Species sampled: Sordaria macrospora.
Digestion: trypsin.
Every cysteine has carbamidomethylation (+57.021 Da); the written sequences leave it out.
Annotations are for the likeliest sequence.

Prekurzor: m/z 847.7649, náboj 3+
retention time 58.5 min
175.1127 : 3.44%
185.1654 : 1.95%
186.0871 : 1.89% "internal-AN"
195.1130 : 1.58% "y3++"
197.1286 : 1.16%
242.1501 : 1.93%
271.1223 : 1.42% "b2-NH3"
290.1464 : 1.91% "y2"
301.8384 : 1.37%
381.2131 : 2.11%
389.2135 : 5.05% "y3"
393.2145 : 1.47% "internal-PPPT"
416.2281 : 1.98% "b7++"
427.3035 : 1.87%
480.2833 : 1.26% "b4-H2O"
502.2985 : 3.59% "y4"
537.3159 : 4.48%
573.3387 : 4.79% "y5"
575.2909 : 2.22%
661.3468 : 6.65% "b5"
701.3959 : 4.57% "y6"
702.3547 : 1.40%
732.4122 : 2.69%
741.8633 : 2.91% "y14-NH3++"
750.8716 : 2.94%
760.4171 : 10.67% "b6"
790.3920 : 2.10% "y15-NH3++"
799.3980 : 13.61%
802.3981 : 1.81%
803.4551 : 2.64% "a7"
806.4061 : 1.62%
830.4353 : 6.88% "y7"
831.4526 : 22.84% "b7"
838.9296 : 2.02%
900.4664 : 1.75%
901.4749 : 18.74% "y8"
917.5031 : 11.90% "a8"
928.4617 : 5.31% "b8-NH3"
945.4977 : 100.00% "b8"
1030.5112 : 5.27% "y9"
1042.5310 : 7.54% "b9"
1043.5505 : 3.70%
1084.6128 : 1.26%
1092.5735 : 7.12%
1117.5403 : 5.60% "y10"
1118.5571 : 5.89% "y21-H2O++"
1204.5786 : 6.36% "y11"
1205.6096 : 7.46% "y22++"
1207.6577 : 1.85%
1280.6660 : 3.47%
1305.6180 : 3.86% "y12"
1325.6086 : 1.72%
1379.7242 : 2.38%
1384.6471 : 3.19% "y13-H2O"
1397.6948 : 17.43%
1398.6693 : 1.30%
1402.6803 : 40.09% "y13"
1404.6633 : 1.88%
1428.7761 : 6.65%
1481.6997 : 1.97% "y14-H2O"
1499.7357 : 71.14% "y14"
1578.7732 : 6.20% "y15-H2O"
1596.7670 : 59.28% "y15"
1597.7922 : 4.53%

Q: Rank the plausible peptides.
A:
#1 MRLPYVANPPPTSSEAEQAIVDR - secure, 99%

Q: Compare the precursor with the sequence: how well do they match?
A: From the calculated m/z, 847.7637, an error of +1.4 ppm follows.

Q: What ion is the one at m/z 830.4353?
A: Peak at m/z 830.4353, assigned y7: the last 7 residues (EQAIVDR), charge 1+.

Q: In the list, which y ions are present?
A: y2, y3, y4, y5, y6, y7, y8, y9, y10, y11, y12, y13, y14, y15 and y22.

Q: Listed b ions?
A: b5, b6, b7, b8 and b9.